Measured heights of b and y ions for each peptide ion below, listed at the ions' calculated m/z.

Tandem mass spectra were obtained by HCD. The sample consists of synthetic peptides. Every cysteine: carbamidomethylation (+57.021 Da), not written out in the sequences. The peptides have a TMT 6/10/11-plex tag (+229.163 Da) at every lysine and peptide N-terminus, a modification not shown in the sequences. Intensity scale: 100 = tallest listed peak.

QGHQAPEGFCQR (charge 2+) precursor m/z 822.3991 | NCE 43
175.119 73 y1
303.178 15 y2
358.229 90 b1
415.250 71 b2
463.208 18 y3
517.764 6 b8(2+)
552.309 92 b3
610.277 8 y4
667.298 89 y5
680.368 100 b4
751.405 58 b5
893.393 77 y7
964.431 48 y8
1092.489 23 y9
1286.569 19 y11

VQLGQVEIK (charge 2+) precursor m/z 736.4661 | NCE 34
329.239 100 b1
376.276 85 y1
457.297 81 b2
489.360 49 y2
570.381 32 b3
572.350 2 y8(2+)
618.402 33 y3
627.403 15 b4
717.471 20 y4
755.461 25 b5
845.529 5 y5
854.530 13 b6
902.551 29 y6
983.572 22 b7
1015.635 15 y7
1096.656 10 b8
1143.693 17 y8

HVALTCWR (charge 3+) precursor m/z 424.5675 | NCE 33
175.119 14 y1
184.118 10 b1(2+)
233.652 21 b2(2+)
261.118 1 y3(2+)
269.171 16 b3(2+)
311.642 2 y4(2+)
325.713 1 b4(2+)
361.198 9 y2
367.229 100 b1
466.298 27 b2
521.229 21 y3
537.335 32 b3
622.277 41 y4
650.419 3 b4
735.361 24 y5
806.398 11 y6

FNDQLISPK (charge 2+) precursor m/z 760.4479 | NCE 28
376.276 18 y1
377.239 19 b1
473.328 95 y2
491.282 9 b2
560.361 69 y3
606.308 100 b3
673.445 28 y4
734.367 24 b4
786.529 14 y5
847.451 41 b5
914.587 58 y6
960.535 50 b6
1029.614 10 y7
1047.567 39 b7
1143.657 9 y8

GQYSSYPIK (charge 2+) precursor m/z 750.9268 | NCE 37
287.192 19 b1
376.276 61 y1
415.250 37 b2
489.360 7 y2
578.314 21 b3
586.413 100 y3
665.346 28 b4
749.476 19 y4
752.378 54 b5
836.508 10 y5
915.441 45 b6
923.540 13 y6
1012.494 5 b7
1086.603 7 y7
1125.578 8 b8
1214.662 2 y8

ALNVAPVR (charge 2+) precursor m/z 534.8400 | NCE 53
175.119 75 y1
274.187 3 y2
301.207 61 b1
328.198 7 y6(2+)
371.240 14 y3
414.291 42 b2
442.277 9 y4
528.334 100 b3
541.346 3 y5
627.403 20 b4
655.389 2 y6
698.440 5 b5
768.473 2 y7

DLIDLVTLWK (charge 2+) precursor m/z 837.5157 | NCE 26
345.197 26 b1
376.276 49 y1
458.281 27 b2
562.355 68 y2
571.365 43 b3
675.439 23 y3
686.392 100 b4
776.487 73 y4
799.476 45 b5
875.555 33 y5
898.545 71 b6
988.639 79 y6
999.592 25 b7
1103.666 51 y7
1112.676 31 b8
1216.750 18 y8
1298.756 16 b9
1329.834 15 y9

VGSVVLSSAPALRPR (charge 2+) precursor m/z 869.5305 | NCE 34
175.119 20 y1
272.172 59 y2
329.239 78 b1
386.260 36 b2
473.292 49 b3
572.361 78 b4
671.429 100 b5
705.415 22 y14(2+)
709.447 49 y6
733.948 47 b13(2+)
780.484 15 y7
782.475 35 b14(2+)
784.513 47 b6
867.516 16 y8
871.545 31 b7
954.548 51 y9
958.577 14 b8
1029.614 26 b9
1067.632 32 y10
1166.700 43 y11
1265.769 12 y12
1352.801 10 y13
1409.822 40 y14
1466.889 23 b13
1563.942 15 b14

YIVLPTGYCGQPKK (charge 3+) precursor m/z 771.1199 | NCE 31
376.276 14 y1
393.234 33 b1
415.797 31 y3(2+)
479.826 5 y4(2+)
506.318 32 b2
508.337 11 y5(2+)
588.352 13 y6(2+)
605.386 48 b3
669.884 6 y7(2+)
698.395 10 y8(2+)
718.470 71 b4
733.534 2 y2
748.918 6 y9(2+)
797.445 100 y10(2+)
830.586 43 y3
853.987 34 y11(2+)
903.521 23 y12(2+)
916.570 4 b6
958.645 2 y4
960.063 19 y13(2+)
968.542 4 b13(2+)
973.592 10 b7
1015.666 9 y5
1136.655 8 b8
1175.697 7 y6
1296.686 1 b9
1338.760 1 y7
1395.782 2 y8
1481.766 5 b11
1496.830 2 y9
1593.882 10 y10

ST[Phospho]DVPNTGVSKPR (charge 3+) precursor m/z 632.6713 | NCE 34
175.119 8 y1
272.172 15 y2
315.218 2 y3(2+)
317.202 10 b1
358.734 3 y4(2+)
408.269 3 y5(2+)
436.779 6 y6(2+)
487.303 9 y7(2+)
498.216 11 b2
544.325 3 y8(2+)
592.851 100 y9(2+)
613.243 34 b3
629.430 3 y3
642.385 85 y10(2+)
699.899 37 y11(2+)
712.312 28 b4
716.462 8 y4
815.530 3 y5
861.447 3 b12(2+)
923.407 2 b6
973.599 3 y7
1087.642 3 y8
1184.695 9 y9

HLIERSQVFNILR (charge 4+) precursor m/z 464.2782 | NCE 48
175.119 76 y1
184.118 16 b1(2+)
201.147 3 y3(2+)
240.660 2 b2(2+)
288.203 34 y2
293.518 2 b5(3+)
297.202 2 b3(2+)
361.724 4 b4(2+)
367.229 100 b1
401.287 14 y3
439.774 18 b5(2+)
480.313 30 b2
483.290 9 b6(2+)
515.330 18 y4
547.319 16 b7(2+)
566.833 1 y9(2+)
593.397 8 b3
596.854 1 b8(2+)
662.398 8 y5
722.440 5 b4
727.409 2 b10(2+)
761.467 2 y6
976.557 2 y8
1093.632 1 b7